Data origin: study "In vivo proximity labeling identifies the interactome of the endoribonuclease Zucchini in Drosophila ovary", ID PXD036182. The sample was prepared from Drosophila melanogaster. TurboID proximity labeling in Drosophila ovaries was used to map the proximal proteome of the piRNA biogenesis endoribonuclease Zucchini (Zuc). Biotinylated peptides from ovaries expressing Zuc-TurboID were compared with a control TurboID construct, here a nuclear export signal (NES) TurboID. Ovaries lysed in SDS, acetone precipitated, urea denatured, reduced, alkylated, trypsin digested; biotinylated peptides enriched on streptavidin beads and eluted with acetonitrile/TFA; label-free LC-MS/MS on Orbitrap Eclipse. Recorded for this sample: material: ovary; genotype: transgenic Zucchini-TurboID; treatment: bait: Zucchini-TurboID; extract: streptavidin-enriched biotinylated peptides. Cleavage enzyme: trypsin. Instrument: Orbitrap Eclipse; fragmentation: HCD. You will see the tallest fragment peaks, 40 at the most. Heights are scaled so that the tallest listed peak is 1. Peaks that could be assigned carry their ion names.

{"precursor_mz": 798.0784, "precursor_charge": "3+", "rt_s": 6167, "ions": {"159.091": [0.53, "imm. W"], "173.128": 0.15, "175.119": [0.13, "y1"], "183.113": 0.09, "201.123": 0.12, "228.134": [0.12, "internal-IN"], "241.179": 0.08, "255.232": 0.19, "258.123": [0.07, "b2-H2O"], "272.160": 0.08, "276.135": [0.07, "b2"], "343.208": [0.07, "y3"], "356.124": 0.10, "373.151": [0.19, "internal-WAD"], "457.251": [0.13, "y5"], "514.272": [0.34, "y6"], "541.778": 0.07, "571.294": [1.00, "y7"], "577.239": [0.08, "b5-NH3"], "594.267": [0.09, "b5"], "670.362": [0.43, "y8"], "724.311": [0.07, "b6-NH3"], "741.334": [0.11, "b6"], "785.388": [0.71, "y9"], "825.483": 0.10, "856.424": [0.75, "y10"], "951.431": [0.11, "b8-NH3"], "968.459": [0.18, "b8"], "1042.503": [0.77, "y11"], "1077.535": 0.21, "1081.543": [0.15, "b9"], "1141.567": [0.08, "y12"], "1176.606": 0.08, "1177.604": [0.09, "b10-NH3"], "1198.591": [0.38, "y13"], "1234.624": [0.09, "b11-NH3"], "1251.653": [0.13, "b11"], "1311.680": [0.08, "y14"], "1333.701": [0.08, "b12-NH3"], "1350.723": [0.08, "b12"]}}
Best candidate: FQGNFFINLLGVWADVGGGGPAR
Estimated probability: 0.99
Mods: none
Calculated mass: 2391.2124 Da
Observed mass: 2391.213 Da
Stretches of unproven order: F1-Q2, G3-F5, I7-N8, P21-A22